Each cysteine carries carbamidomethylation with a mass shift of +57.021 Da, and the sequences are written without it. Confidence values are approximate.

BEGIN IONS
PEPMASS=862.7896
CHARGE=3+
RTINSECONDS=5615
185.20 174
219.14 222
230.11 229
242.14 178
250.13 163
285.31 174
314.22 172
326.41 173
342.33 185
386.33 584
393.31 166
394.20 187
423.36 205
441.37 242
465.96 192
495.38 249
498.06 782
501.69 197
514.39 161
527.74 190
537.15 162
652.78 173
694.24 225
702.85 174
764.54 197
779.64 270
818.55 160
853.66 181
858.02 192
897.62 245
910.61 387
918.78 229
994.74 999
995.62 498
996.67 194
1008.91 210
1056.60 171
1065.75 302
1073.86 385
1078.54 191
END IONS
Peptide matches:
1. LAGAQGANNIYFTTVAPPLDSVPAAK - high
Mods: none | Molecular formula: C117H184N30O36 | Calculated mass: 2585.3490 Da | Mass error: -0.8 ppm | Share of listed intensity explained: 53% | Backbone bonds with an ion: 9 of 25 | Species: Deinococcus radiodurans
Annotation:
185.20 b2
242.14 b3
285.31 a4 or b7++
342.33 b8++
386.33 y4
423.36 b5-H2O
441.37 b5
498.06 y10++
897.62 y9
910.61 b10
994.74 y10
995.62 y10 isotope
1056.60 b11-NH3
1065.75 y11
1073.86 y21++

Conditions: The protease here was trypsin. For these spectra the fragmentation method was HCD. Low-resolution MS/MS; allow 0.5 m/z on fragment masses.